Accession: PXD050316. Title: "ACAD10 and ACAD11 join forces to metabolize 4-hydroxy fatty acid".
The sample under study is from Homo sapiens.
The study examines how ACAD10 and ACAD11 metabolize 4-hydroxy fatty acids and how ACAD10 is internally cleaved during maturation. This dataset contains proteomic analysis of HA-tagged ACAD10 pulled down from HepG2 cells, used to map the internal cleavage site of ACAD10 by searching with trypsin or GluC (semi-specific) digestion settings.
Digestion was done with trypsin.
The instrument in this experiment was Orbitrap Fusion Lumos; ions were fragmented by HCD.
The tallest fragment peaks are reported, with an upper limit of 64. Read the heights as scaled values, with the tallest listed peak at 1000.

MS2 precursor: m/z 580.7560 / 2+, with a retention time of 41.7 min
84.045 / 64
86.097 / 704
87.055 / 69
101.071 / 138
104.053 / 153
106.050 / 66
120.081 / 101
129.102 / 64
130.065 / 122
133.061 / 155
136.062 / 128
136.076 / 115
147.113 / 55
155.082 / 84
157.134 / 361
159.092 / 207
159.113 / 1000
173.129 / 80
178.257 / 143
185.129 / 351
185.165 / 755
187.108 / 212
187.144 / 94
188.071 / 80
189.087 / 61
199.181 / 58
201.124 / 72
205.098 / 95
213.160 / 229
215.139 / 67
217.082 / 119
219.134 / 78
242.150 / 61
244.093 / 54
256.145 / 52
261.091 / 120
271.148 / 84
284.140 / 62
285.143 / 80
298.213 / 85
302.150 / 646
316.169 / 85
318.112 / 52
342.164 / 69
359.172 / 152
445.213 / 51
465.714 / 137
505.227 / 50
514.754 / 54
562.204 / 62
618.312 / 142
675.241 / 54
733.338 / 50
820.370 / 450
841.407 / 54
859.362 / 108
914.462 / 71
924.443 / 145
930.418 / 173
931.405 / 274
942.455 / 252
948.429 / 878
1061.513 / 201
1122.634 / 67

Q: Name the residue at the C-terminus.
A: Tryptophan, i.e. W.

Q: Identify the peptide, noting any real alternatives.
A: {"ALMEGGENGPW": "almost certain, 99%"}

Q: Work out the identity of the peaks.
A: y1 = 205.098, y2 = 302.150, y3 = 359.172, b2 = 185.129, b3 = 316.169, b4 = 445.213, b9 = 859.362, y2-H2O = 284.140, a2 = 157.134, EGG internal = 244.093, MEG internal = 318.112, immonium E-H2O = 84.045, immonium L/I = 86.097, immonium N = 87.055, immonium M = 104.053, immonium W = 159.092